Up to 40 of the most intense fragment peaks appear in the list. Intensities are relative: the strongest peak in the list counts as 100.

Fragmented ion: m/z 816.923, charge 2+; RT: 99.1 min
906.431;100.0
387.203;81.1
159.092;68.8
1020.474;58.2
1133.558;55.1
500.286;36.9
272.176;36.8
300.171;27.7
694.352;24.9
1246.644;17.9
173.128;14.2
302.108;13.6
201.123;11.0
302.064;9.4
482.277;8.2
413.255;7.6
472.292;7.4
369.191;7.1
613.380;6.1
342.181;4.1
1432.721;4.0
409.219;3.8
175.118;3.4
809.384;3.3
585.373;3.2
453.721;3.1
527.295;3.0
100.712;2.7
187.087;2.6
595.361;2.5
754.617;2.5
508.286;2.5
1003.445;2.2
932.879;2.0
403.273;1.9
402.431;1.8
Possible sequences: {"SIWILNPDGEVAYR": "99%"}
Mods: none; Monoisotopic mass: 1631.8308 Da; Explained intensity: 92%; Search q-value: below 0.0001; Measured neutral mass: 1631.831 Da; Order not fixed by the main ion series: S1-I2, G9-E10, A12-Y13
What each peak is: immonium W 159.092, a2+ 173.128, y1+ 175.118, b2+ 201.123, internal IW-CO 272.176, internal IW 300.171, b3-H2O+ 369.191, b3+ 387.203, y3+ 409.219, internal IWI 413.255, y8++ 453.721, a4+ 472.292, b4-H2O+ 482.277, b4+ 500.286, y4+ 508.286, internal WILN 527.295, b5-H2O+ 595.361, y6+ 694.352, y7+ 809.384, y8+ 906.431, y9-NH3+ 1003.445, y9+ 1020.474, y10+ 1133.558, y11+ 1246.644, y12+ 1432.721

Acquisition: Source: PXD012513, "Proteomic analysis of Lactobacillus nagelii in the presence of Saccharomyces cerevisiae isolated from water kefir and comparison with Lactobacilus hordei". Label-free proteomics of water kefir lactic acid bacteria (Lactobacillus nagelii and Lactobacillus hordei) grown alone or in co-culture with Saccharomyces cerevisiae, to predict metabolic exchange between bacteria and yeast. Cultures were grown in water kefir medium for 10 h in triplicate; this dataset holds a single-culture L. hordei run. Cleaved with trypsin. The mass spectrometer used was Q Exactive HF, with HCD as the fragmentation method.